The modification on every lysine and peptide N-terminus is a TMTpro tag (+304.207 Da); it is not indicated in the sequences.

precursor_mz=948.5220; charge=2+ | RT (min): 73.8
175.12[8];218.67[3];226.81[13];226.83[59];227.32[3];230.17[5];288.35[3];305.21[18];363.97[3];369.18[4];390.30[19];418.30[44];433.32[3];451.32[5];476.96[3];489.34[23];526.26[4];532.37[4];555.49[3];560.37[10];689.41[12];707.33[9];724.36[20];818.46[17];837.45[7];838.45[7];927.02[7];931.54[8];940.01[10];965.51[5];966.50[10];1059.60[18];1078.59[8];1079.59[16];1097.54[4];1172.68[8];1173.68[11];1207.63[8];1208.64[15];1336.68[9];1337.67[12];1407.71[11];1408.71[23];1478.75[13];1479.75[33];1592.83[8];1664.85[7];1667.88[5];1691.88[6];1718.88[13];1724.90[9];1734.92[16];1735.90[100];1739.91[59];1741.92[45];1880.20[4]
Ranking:
1. LAAEELQLPTSTYR (99%)
Chemical formula: C78[13C]7H139N19[15N]2O27 | Calculated mass: 1895.0325 Da | Error: -1.6 ppm | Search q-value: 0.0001
Peak assignments: {"175.12": "y1", "305.21": "whole tag", "390.30": "a1", "418.30": "b1", "489.34": "b2", "526.26": "y4", "532.37": "a3", "560.37": "b3", "689.41": "b4", "707.33": "y6-NH3", "724.36": "y6", "818.46": "b5", "837.45": "y7", "838.45": "y7 iso1", "931.54": "b6", "940.01": "parent-NH3 2+", "965.51": "y8", "1059.60": "b7", "1078.59": "y9", "1172.68": "b8", "1173.68": "b8 iso1", "1207.63": "y10", "1336.68": "y11", "1337.67": "y11 iso1", "1407.71": "y12", "1478.75": "y13"}

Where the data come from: The peptides come from proteins digested with trypsin. Source instrument: Orbitrap Fusion Lumos.